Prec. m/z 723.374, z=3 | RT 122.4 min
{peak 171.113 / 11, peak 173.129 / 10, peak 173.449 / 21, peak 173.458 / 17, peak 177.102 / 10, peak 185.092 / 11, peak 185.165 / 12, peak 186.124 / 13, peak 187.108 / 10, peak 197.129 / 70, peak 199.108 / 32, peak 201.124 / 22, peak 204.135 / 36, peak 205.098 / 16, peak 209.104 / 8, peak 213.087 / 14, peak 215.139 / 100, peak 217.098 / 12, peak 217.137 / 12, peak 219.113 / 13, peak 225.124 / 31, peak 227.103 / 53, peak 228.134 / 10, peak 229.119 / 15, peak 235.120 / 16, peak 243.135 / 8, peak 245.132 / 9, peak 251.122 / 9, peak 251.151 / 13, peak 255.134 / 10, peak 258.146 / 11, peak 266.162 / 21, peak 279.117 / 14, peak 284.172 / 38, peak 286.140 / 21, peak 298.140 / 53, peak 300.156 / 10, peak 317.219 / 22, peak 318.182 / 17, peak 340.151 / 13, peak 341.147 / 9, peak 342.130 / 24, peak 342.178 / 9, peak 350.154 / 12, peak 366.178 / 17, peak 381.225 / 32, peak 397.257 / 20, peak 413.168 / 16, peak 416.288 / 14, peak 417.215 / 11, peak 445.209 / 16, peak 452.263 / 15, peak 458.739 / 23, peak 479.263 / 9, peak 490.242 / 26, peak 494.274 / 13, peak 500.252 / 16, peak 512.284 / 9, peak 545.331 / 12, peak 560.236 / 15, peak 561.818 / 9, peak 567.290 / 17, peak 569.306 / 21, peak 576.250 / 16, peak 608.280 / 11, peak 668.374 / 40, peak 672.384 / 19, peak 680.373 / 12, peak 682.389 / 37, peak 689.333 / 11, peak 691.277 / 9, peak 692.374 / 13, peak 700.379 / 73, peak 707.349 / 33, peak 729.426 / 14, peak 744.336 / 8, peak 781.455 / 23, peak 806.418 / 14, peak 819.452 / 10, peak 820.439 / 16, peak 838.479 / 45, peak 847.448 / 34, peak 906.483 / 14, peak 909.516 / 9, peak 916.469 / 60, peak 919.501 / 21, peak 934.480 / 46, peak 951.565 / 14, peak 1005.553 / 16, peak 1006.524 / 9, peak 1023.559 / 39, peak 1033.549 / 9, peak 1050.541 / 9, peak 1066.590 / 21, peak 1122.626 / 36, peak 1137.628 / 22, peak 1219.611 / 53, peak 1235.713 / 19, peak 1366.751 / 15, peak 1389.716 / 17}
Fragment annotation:
- y2-H2O, 186.124
- y2-NH3, 187.108
- y2, 204.135
- a2, 215.139
- b2-H2O, 225.124
- b2, 243.135
- PEA internal, 298.140
- y3, 317.219
- b3-H2O, 340.151
- DPE internal, 342.130
- VNQ internal, 342.178
- AFM internal, 350.154
- VHE internal, 366.178
- DPEA internal, 413.168
- y4, 416.288
- PEAF internal, 445.209
- HEVI internal, 479.263
- y9++, 512.284
- y5, 545.331
- y10++, 561.818
- PEAFM internal, 576.250
- y6, 682.389
- PEAFMI internal, 689.333
- y7, 781.455
- y8, 909.516
- y9-H2O, 1005.553
- y9-NH3, 1006.524
- y9, 1023.559
- y10, 1122.626
- y11, 1235.713
- y12, 1366.751
Peptide: EIDPEAFMIVNQVHEVIGK
Assignment confidence: 99%
Modified residues: none
Calculated monoisotopic mass: 2167.0983 Da
Intensity explained: 32%
Precursor neutral mass: 2167.100 Da
Residues whose order the peaks leave open: E1-I2, D3-F7, G18-K19
Another precursor seems to contribute: DRFAPIFSVADLGIVGDLHK (3+, m/z 724.06): y2 284.172, y3 397.257, b4 490.242, y5 569.306, y6 668.374, b6 700.379, y8 838.479, b7 847.448, b8 934.480, y9 951.565, b9 1033.549, y10 1066.590, y11 1137.628, b11 1219.611, b13 1389.716

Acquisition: This sample is of Fusobacterium nucleatum subsp. nucleatum ATCC 23726 origin. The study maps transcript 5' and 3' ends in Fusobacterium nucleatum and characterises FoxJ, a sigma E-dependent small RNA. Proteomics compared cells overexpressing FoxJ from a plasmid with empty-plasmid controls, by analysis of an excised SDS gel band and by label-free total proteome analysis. The sample: strain: ATCC 23726; material: cells; genome: NZ_CP028109.1. Proteolysis was carried out with trypsin. These are HCD spectra acquired on Orbitrap Fusion.